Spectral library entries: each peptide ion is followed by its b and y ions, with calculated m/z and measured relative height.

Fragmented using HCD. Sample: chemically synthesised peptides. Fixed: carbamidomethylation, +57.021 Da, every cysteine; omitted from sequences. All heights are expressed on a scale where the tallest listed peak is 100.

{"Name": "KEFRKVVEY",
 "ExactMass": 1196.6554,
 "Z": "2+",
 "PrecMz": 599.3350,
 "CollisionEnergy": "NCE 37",
 "mz": [182.081,1069.568,940.525,788.478,887.546,508.798,689.409,444.277,394.742,561.314,1016.589,405.213,535.287,793.457,345.208,258.145,311.124,281.161],
 "intensity": [100,90,81,74,60,54,53,51,36,35,28,11,11,10,9,9,8,5],
 "assignment": ["y(1)","y(8)","y(7)","b(6)","b(7)","b(8)^2+","b(5)","b(7)^2+","b(6)^2+","b(4)","b(8)","b(3)","y(8)^2+","y(6)","b(5)^2+","b(2)","y(2)","b(4)^2+"]}

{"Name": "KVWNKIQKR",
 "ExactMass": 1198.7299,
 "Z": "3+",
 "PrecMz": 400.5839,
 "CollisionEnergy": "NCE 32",
 "mz": [175.119,431.272,544.357,786.494,486.791,536.325,672.452,769.472,393.751,303.214,336.729],
 "intensity": [100,82,68,62,37,35,34,23,19,18,16],
 "assignment": ["y(1)","y(3)","y(4)","y(6)","y(7)^2+","y(8)^2+","y(5)","b(6)","y(6)^2+","y(2)","y(5)^2+"]}

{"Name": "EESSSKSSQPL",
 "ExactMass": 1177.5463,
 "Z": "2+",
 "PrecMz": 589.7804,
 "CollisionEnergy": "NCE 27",
 "mz": [229.155,950.406,920.468,259.092,746.404,833.436,822.348,659.372],
 "intensity": [100,41,15,6,6,5,4,3],
 "assignment": ["y(2)","b(9)","y(9)","b(2)","y(7)","y(8)","b(8)","y(6)"]}

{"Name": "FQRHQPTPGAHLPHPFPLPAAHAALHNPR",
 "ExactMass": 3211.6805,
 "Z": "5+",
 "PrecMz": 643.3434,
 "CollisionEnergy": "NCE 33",
 "mz": [577.812,349.180,682.881,448.230,697.353,773.419,569.294,778.432,707.395,804.942,629.315,458.249,523.274,1154.618,921.997,636.358,685.857,915.491,802.913,397.706,386.215,272.172,432.235,535.611,616.985,756.415,687.031,175.119,389.720,1364.755,560.786,895.453,493.768,794.406,285.151,986.528,262.140,743.061,851.440,924.974,1030.042,766.740,276.134,457.574,734.384,873.471,1120.565,536.963,419.879,839.452,807.101,525.267,455.590,529.286,1608.876,1370.708,496.757],
 "intensity": [100,85,80,79,65,59,57,57,52,43,38,37,33,32,32,26,22,22,22,20,16,15,15,15,14,14,14,13,12,11,11,10,10,9,9,9,8,7,7,7,7,7,5,5,5,5,5,5,5,4,4,4,4,4,3,3,3],
 "assignment": ["y(11)^2+","b(5)^2+","y(13)^2+","b(7)^2+","b(5)","y(22)^3+","b(4)","y(7)","y(6)","y(15)^2+","b(11)^2+","y(8)^2+","y(4)","y(11)","y(17)^2+","y(5)","b(12)^2+","y(8)","b(14)^2+","b(6)^2+","y(3)","y(2)","b(3)","b(14)^3+","b(16)^3+","y(14)^2+","b(18)^3+","y(1)","y(7)^2+","y(13)","b(10)^2+","b(7)","y(9)^2+","b(6)","b(4)^2+","y(9)","y(4)^2+","b(20)^3+","b(15)^2+","b(16)^2+","b(18)^2+","b(21)^3+","b(2)","b(12)^3+","b(13)^2+","y(16)^2+","b(10)","y(15)^3+","b(11)^3+","y(24)^3+","y(23)^3+","b(9)^2+","y(13)^3+","y(10)^2+","y(15)","b(12)","b(8)^2+"]}

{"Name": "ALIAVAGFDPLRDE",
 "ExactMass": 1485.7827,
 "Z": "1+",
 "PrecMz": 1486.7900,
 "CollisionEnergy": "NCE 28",
 "mz": [629.325,1339.737,1224.710,369.250,948.442,744.352,1019.479,468.318,539.355,1302.669,596.377,743.445,419.188],
 "intensity": [100,6,3,1,1,1,1,1,1,1,1,1,1],
 "assignment": ["y(5)","b(13)","b(12)","b(4)","y(8)","y(6)","y(9)","b(5)","b(6)","y(12)","b(7)","b(8)","y(3)"]}

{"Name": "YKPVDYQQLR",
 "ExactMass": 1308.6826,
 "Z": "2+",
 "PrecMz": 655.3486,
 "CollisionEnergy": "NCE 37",
 "mz": [1018.532,822.410,707.383,921.479,509.769,175.119,292.166,544.320,416.262,573.817,288.203,389.218,1146.627],
 "intensity": [100,41,39,20,10,10,9,6,4,3,2,1,1],
 "assignment": ["y(8)","y(6)","y(5)","y(7)","y(8)^2+","y(1)","b(2)","y(4)","y(3)","y(9)^2+","y(2)","b(3)","y(9)"]}

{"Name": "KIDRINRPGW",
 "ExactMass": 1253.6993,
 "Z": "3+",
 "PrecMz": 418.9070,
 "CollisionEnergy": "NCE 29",
 "mz": [563.809,507.267,449.754,359.171,357.213,205.097,629.315,742.399,262.119,515.273,448.775,525.812,242.186,370.724,257.161,313.703,740.441,371.703],
 "intensity": [100,29,9,3,2,1,1,1,1,1,1,1,1,1,1,1,1,1],
 "assignment": ["y(9)^2+","y(8)^2+","y(7)^2+","y(3)","b(3)","y(1)","y(5)","y(6)","y(2)","y(4)","b(7)^2+","b(9)^2+","b(2)","b(6)^2+","b(4)^2+","b(5)^2+","b(6)","y(6)^2+"]}